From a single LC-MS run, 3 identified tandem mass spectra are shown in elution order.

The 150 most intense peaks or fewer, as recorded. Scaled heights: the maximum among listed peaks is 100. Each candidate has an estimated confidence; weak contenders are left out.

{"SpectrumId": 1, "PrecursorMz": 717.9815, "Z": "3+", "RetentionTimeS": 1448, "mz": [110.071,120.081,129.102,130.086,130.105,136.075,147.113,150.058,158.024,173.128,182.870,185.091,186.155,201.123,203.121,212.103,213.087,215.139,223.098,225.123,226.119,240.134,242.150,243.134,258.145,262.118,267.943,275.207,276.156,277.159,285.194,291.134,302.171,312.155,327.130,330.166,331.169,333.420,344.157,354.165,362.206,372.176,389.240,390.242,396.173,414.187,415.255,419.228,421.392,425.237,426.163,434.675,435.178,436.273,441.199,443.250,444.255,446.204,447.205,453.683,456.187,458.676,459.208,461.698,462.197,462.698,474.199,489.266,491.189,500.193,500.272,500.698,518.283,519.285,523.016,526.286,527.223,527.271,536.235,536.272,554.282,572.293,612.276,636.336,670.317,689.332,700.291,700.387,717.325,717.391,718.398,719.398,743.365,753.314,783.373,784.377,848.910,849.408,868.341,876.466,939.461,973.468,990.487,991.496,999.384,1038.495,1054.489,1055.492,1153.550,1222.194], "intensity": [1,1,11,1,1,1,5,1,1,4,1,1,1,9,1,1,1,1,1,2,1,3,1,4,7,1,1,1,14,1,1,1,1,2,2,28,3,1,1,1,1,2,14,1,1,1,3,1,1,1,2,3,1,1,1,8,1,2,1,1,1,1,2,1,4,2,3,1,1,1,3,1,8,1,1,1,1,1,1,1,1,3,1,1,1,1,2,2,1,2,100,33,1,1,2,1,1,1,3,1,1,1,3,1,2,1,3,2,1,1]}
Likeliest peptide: DDKHEQDMVN[Deamidated]GVM[Oxidation]FNVEK - 90%
Chemical formula: C89H138N24O34S2
Precursor error: -1.0 ppm
Measured neutral mass: 2150.923 Da
Residues the ladder does not order: D1-Q6, G11-V12, N15-V16
Assignments:
y1: 147.113
y2: 276.156
y4: 489.266
y5: 636.336
y6: 783.373
y8: 939.461
y9: 1054.489
y10: 1153.550
b6: 753.314
b7: 868.341
b7²⁺: 434.675
b8: 999.384
b8²⁺: 500.193
y1-H2O: 129.102
y1-NH3: 130.086
y2-H2O: 258.145
y9-CH4SO: 990.487
b7-NH3²⁺: 426.163
b8-H2O²⁺: 491.189
int(QDMV): 474.199
imm. H: 110.071
imm. F: 120.081
y1-H2O 13C: 130.105
y2 13C: 277.159
b7²⁺ 13C: 435.178
b8²⁺ 13C: 500.698
y6 13C: 784.377
y9-CH4SO 13C: 991.496
y9 13C: 1055.492

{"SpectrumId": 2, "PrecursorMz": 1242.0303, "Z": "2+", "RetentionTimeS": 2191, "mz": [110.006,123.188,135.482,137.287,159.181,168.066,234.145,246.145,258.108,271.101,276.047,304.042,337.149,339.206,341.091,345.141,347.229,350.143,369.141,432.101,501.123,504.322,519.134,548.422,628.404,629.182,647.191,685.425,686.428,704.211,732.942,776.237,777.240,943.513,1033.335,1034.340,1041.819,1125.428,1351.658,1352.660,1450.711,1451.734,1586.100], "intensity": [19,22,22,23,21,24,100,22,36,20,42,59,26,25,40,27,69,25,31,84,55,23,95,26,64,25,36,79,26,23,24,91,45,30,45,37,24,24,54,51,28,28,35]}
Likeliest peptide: C[Pyro-carbamidomethyl]C[Carbamidomethyl]QSQEQEVC[Carbamidomethyl]FTEEGPALISK - 90%
Precursor error: +0.4 ppm
Measured neutral mass: 2482.046 Da
Residues the ladder does not order: C1-C2, Q7-E8, C10-T12, P16-L18, S20-K21
Assignments:
y2: 234.145
y3: 347.229
y6: 628.404
y7: 685.425
y9: 943.513
y12: 1351.658
b2: 304.042
b3: 432.101
b4: 519.134
b5: 647.191
b6: 776.237
b8: 1033.335
b4-H2O: 501.123
b5-H2O: 629.182
a2: 276.047
int(QE): 258.108
int(GPAL): 339.206
int(SQE): 345.141
y7 13C: 686.428
b6 13C: 777.240
b8 13C: 1034.340
y12 13C: 1352.660

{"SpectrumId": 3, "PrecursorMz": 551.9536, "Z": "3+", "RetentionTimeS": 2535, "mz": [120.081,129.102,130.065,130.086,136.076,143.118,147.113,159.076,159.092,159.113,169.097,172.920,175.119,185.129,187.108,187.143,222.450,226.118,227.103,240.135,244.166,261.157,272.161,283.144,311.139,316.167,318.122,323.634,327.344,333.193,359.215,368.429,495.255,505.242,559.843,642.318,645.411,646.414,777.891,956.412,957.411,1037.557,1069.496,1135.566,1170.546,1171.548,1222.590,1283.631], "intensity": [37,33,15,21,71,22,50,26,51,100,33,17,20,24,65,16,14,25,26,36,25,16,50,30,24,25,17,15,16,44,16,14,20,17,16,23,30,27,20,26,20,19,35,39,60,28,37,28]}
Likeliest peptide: VSALLTLAEQTGDWK and a sodium ion in place of a proton (+21.982 Da), position not fixed by the fragments - 90%
Measured neutral mass: 1652.839 Da
Assignments:
y1: 147.113
y2: 333.193
y4: 505.242
y8: 956.412
y9: 1069.496
y10: 1170.546
y11: 1283.631
y11²⁺: 642.318
y14²⁺: 777.891
b2: 187.108
y1-H2O: 129.102
y1-NH3: 130.086
y2-NH3: 316.167
b2-H2O: 169.097
b3-H2O: 240.135
a2: 159.113
int(SA): 159.076
int(AL): 185.129
int(SAL): 272.161
imm. W: 159.092
y8 13C: 957.411
y10 13C: 1171.548

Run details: Proteins were digested with trypsin. Acquisition instrument: Q Exactive.